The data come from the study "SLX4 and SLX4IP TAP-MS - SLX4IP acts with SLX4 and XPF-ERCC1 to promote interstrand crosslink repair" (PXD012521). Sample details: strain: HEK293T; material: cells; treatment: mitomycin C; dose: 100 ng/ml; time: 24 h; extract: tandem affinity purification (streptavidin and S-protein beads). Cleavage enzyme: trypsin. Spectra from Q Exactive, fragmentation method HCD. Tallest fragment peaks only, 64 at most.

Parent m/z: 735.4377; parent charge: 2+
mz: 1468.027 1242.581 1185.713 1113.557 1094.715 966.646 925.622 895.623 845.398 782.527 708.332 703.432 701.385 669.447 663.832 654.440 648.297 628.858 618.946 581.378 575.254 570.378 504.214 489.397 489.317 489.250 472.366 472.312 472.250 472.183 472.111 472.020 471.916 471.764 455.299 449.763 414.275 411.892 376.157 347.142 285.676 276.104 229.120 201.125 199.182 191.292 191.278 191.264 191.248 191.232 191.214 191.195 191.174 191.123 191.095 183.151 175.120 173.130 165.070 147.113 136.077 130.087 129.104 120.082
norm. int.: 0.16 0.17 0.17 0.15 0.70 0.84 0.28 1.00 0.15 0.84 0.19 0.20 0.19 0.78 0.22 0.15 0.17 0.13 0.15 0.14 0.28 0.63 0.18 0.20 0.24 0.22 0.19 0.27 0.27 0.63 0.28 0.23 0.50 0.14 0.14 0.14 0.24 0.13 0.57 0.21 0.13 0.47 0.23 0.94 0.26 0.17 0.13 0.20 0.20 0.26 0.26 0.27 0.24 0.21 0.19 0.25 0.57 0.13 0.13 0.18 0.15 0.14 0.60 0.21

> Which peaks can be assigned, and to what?
147.11 y1; 414.28 y4; 570.38 y5; 669.45 y6; 782.53 y7; 895.62 y8; 966.65 y9; 1094.72 y10; 229.12 b2; 376.16 b3; 504.21 b4; 575.25 b5; 129.10 y1-H2O; 130.09 y1-NH3; 201.13 a2; 703.43 prec-CH4SO^2+; 347.14 internal-M(ox)QA

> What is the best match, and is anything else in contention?
DIM(ox)QALLVRPLGK [almost certain, 99%]

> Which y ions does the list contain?
y1, y4, y5, y6, y7, y8, y9 and y10.